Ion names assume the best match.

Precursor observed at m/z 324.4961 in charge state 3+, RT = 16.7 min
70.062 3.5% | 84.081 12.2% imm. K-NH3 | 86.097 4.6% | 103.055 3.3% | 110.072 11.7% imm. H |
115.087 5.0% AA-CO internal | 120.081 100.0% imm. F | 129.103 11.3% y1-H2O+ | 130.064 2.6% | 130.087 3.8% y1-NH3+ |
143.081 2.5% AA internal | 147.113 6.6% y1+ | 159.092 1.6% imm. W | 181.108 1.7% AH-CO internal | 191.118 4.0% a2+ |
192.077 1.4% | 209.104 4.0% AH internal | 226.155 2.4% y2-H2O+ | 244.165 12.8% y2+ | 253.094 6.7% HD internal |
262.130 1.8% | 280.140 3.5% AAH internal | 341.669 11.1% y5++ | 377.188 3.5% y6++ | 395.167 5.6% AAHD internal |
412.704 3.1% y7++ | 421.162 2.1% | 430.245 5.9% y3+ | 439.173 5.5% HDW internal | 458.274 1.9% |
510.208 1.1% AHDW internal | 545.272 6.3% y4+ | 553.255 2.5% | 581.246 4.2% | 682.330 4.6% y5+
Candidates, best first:
1. FAAHDWPK (very high)
Modifications: none | Chemical formula: C47H62N12O11 | Matched intensity: 89% | Cleavages seen: 7 of 7 | Taxon: Sordaria macrospora | Precursor neutral mass: 970.466 Da | Specificity: one end was not made by the enzyme | Order not shown by the fragments: none

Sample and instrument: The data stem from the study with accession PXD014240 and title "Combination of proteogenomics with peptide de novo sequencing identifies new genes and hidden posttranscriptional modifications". Taxon: Sordaria macrospora. Sample conditions: strain: R19027 (wild type); genotype: wild type; genome: PRJNA391581; material: mycelium; time: 7 days; medium: BMM liquid medium; method: trypsin digestion, pH 8. Proteins were proteolysed with trypsin.